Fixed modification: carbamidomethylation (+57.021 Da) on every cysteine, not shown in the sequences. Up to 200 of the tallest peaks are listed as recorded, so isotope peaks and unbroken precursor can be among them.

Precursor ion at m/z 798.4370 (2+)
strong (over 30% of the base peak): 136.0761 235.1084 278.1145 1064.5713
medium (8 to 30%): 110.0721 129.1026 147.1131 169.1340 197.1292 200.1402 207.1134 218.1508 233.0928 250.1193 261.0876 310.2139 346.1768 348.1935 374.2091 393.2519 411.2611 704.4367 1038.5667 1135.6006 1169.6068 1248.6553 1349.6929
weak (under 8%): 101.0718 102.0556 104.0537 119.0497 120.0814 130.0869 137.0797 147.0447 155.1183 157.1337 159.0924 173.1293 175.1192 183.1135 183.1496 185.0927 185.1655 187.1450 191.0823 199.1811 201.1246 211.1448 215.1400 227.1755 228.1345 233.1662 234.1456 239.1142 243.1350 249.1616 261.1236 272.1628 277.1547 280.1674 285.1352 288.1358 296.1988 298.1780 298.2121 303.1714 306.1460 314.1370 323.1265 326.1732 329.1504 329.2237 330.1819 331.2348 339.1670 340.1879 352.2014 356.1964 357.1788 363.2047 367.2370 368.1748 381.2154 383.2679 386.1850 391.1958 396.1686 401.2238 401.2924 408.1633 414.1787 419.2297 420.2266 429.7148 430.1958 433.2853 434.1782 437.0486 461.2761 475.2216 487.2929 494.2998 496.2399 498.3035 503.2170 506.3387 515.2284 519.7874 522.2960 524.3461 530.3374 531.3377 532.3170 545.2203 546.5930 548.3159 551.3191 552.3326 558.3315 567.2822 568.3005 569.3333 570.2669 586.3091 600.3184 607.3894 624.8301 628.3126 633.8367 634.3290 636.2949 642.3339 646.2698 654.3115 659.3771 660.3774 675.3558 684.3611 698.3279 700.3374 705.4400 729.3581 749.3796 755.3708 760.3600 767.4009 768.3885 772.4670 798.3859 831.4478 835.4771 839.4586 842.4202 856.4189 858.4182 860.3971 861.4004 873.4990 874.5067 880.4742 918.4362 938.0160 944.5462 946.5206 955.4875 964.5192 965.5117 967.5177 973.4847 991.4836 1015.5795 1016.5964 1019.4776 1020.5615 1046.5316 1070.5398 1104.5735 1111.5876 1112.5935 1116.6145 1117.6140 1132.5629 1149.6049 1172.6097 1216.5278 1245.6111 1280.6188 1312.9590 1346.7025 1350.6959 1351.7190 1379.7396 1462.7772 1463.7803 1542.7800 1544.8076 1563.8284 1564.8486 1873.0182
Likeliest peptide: SFLLAPSLLSADFSK - 99%
Monoisotopic mass: 1594.8607 Da | Precursor mass error: -0.8 ppm | Explained intensity: 23% | Backbone bonds with an ion: 13 of 14 | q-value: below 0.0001 | Observed mass: 1594.859 Da | Stretches of unproven order: S1-F2
Fragment ions: immonium F 120.0814; y1-H2O 129.1026; y1-NH3 130.0869; y1 147.1131; a2 207.1134; y2 234.1456; b2 235.1084; int. LSA 272.1628; int. PSL-H2O 280.1674; int. PSL 298.1780; int. LLA 298.2121; b3-H2O 330.1819; b3 348.1935; y3-H2O 363.2047; y3 381.2154; int. PSLL 411.2611; a4 433.2853; b4 461.2761; y4 496.2399; b5 532.3170; y5 567.2822; y11++ 568.3005; int. PSLLSA 569.3333; y6-H2O 636.2949; y6 654.3115; y7-H2O 749.3796; y7 767.4009; y8 880.4742; y9 967.5177; y10 1064.5713; y11 1135.6006
Probable co-eluting peptide: YNIEPVITITHFEMPLYLAK (3+), giving y2 218.1508; b2 278.1145; y3 331.2348; y4 494.2998; y6 704.4367; y7 835.4771; y8 964.5192; y9 1111.5876; y10 1248.6553; y11 1349.6929; y12 1462.7772; y13 1563.8284

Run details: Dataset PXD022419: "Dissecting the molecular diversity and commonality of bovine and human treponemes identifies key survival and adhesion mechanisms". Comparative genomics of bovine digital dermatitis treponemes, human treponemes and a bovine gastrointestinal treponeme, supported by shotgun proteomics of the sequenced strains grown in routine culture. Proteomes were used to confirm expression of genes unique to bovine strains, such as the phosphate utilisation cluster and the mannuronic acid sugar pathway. Sample details: material: cell pellet. The proteins underwent trypsin digestion. Mass spectrometer used: Q Exactive.